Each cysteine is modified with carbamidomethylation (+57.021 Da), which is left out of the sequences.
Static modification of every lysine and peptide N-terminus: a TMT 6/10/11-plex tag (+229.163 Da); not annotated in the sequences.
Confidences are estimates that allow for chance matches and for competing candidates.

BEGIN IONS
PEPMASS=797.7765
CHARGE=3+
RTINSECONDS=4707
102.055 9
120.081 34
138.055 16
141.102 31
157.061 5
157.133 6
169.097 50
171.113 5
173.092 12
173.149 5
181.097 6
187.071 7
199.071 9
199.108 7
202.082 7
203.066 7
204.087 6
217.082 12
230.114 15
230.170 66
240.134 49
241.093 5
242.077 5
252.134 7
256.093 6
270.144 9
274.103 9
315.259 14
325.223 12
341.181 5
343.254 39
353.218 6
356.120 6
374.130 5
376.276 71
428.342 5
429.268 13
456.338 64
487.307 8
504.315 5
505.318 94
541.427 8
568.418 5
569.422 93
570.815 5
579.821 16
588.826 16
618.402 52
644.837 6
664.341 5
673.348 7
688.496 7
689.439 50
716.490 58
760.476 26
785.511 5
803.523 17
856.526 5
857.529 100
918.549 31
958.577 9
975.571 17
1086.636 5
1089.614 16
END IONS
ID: LLLFSDGNSQ(deam)GATPAAIEK (prob. 0.90); LLLFSDGNSQGATPAAIEK isolated at M+1 (prob. 0.05)
The 1 Da shift has two readings: isotope or deamidation.
Modified residues: deamidation on Q10
Formula: C101[13C]8H177N23[15N]2O34
Calculated monoisotopic mass: 2390.3099 Da
Mass error: -0.9 ppm
Share of listed intensity explained: 90%
Bond coverage: 16 of 18
Measured neutral mass: 2390.308 Da
Stretches of unproven order: S9-Q10, G11-A12
Peak assignments (best match): 376.276 -> y1, 505.318 -> y2, 618.402 -> y3, 689.439 -> y4, 760.476 -> y5, 857.529 -> y6, 429.268 -> y6 2+, 958.577 -> y7, 1086.636 -> y9, 343.254 -> b1, 456.338 -> b2, 569.422 -> b3, 716.490 -> b4, 803.523 -> b5, 918.549 -> b6, 975.571 -> b7, 1089.614 -> b8, 487.307 -> y2-H2O, 785.511 -> b5-H2O, 315.259 -> a1, 428.342 -> a2, 541.427 -> a3, 688.496 -> a4, 141.102 -> internal PA-CO, 169.097 -> internal PA, 171.113 -> internal TP-CO, 173.092 -> internal AT, 181.097 -> internal TP-H2O, 187.071 -> internal Q(deam)G, 199.071 -> internal SQ(deam)-H2O, 199.108 -> internal TP, 202.082 -> internal NS, 203.066 -> internal SD, 217.082 -> internal SQ(deam), 230.114 -> internal GAT, 240.134 -> internal PAA, 252.134 -> internal ATP-H2O, 256.093 -> internal SQ(deam)G-H2O, 270.144 -> internal ATP, 274.103 -> internal SQ(deam)G, 341.181 -> internal ATPA, 353.218 -> internal PAAI, 374.130 -> internal SDGN, 102.055 -> imm. E, 120.081 -> imm. F, 230.170 -> tag ion

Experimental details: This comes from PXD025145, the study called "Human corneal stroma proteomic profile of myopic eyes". This one is from Homo sapiens. Conditions of this sample: run type: fraction series; material: corneal stroma tissue (surgical lenticule); clinical group: myopia; tmt channels: low myopia (3 pools) and high myopia (3 pools); fraction: fraction 11. enzyme=trypsin. Measured on Q Exactive (HCD).